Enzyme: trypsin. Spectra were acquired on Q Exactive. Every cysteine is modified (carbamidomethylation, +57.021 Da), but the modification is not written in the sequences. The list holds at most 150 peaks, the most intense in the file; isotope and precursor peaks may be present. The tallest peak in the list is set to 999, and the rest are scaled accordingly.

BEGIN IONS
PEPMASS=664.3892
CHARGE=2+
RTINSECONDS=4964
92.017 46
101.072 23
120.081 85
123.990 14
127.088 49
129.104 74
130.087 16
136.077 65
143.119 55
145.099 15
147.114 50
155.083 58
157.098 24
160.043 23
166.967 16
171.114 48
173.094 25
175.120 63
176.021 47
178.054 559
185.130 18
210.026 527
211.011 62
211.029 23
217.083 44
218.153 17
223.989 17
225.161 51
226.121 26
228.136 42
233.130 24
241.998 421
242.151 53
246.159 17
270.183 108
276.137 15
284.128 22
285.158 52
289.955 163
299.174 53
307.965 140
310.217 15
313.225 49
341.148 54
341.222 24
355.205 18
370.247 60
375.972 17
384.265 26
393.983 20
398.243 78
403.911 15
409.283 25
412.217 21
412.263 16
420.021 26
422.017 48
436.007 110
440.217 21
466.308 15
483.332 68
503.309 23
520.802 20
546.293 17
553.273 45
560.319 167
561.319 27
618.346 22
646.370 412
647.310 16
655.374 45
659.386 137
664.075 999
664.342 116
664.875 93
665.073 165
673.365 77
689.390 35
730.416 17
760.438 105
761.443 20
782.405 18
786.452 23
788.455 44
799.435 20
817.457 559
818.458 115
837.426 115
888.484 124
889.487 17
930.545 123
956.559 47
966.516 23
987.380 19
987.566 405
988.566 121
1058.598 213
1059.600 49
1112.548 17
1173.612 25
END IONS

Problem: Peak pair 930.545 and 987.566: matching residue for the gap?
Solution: Taking the difference yields 57.021, in agreement with glycine (G), residue mass 57.021.

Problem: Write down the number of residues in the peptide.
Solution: A total of 15 residues.

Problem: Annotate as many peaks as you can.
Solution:
y1	175.120
y2	246.159
y6	560.319
y7	659.386
y8	760.438
y9	817.457
y10	930.545
y11	987.566
y12	1058.598
b2	157.098
b3	270.183
b4	341.222
b5	398.243
y12-H2O++	520.802
a2	129.104
a4	313.225
a5	370.247
internal GLG	228.136
internal GIA	242.151
internal GIAG	299.174
y6 isotope	561.319
y8 isotope	761.443
y9 isotope	818.458
y11 isotope	988.566
y12 isotope	1059.600

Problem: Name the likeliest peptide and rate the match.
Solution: VGIAGLGTVGASVAR [very high, 99%]
Probable second peptide in the scan: GPADVSAAIEQAAK [z=2] - y1 147.114, b2 155.083, y2 218.153, b3 226.121, b4 341.148, b5 440.217, y5 546.293, y7 730.416, b9 782.405, y9 888.484, y12 1173.612